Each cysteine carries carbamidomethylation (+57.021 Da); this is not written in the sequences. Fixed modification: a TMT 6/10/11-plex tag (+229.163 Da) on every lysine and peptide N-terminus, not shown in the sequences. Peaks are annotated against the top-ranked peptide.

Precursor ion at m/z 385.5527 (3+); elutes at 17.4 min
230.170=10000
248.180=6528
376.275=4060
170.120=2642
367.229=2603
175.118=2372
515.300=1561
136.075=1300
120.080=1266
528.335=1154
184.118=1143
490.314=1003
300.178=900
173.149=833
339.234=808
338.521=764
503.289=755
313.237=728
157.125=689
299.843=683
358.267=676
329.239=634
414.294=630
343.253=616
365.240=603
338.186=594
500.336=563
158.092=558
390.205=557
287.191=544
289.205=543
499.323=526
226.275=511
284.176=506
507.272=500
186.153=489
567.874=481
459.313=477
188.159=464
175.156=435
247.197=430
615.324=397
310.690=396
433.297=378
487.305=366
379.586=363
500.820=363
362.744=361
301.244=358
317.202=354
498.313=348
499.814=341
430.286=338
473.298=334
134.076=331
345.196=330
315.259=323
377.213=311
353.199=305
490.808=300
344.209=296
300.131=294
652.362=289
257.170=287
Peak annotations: 158.092 y1-NH3, 175.118 y1, 230.170 whole tag, 301.244 a1, 329.239 b1, 390.205 y3, 487.305 a3, 503.289 y4, 515.300 b3, 652.362 b4
Suggested sequence: VADHIQSR [likely, 70%]
Measured neutral mass: 1153.636 Da

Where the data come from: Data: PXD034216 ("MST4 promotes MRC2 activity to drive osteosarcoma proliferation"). organism=Homo sapiens. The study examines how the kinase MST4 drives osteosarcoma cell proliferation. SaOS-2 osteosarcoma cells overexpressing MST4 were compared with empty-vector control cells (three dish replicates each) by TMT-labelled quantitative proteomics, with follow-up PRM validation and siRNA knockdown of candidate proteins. Experimental condition: strain: SaOS-2; material: osteosarcoma cells; tmt mix: MST4 overexpression and empty vector control, three replicates each. Cleaved with trypsin. Mass spectrometer: Orbitrap Fusion. Fragmentation method: HCD.